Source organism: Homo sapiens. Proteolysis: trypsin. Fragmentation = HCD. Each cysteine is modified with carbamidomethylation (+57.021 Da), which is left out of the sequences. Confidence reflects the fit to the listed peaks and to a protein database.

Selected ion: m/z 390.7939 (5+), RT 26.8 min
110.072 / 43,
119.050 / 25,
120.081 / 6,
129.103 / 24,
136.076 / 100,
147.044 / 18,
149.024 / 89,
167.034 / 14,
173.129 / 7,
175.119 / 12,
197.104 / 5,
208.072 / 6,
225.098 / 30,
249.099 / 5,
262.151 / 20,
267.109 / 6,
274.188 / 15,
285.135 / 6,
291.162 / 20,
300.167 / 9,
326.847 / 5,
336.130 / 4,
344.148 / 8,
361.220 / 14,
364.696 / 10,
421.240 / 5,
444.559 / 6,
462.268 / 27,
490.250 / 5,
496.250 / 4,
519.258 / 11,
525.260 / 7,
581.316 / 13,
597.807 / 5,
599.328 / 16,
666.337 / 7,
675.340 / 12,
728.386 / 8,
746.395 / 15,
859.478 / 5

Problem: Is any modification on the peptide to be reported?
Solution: Yes. Mods: deamidation on Q8.

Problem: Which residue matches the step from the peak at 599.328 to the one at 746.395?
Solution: The peaks are 147.067 apart, matching phenylalanine (F) with residue mass 147.068.

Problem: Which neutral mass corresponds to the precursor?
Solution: With 1.00728 as the proton mass, (m/z − 1.00728) × 5 = 1948.933 Da.

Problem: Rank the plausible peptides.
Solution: YGGVSHHQ(+0.98)SHLFHTVSR 99%

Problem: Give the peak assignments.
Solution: Imm-H = 110.072 | Imm-F = 120.081 | Imm-Y = 136.076 | y1 = 175.119 | int(SH-CO) = 197.104 | int(SH) = 225.098 | y2 = 262.151 | int(HQ(+0.98)) = 267.109 | int(FH) = 285.135 | y5-H2O^2 = 291.162 | y5^2 = 300.167 | y3 = 361.220 | y6-H2O^2 = 364.696 | y7-H2O^2 = 421.240 | y4 = 462.268 | y12^3 = 496.250 | y13^3 = 525.260 | y5-H2O = 581.316 | y10-H2O^2 = 597.807 | y5 = 599.328 | y11-H2O^2 = 666.337 | y11^2 = 675.340 | y6-H2O = 728.386 | y6 = 746.395 | y7 = 859.478

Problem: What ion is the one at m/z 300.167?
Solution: Ion y5^2 is the peak at m/z 300.167: the last 5 residues (HTVSR), charge 2+.

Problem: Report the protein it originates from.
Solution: Carbohydrate sulfotransferase 9 (CHST9, Q7L1S5), residues 189 to 205.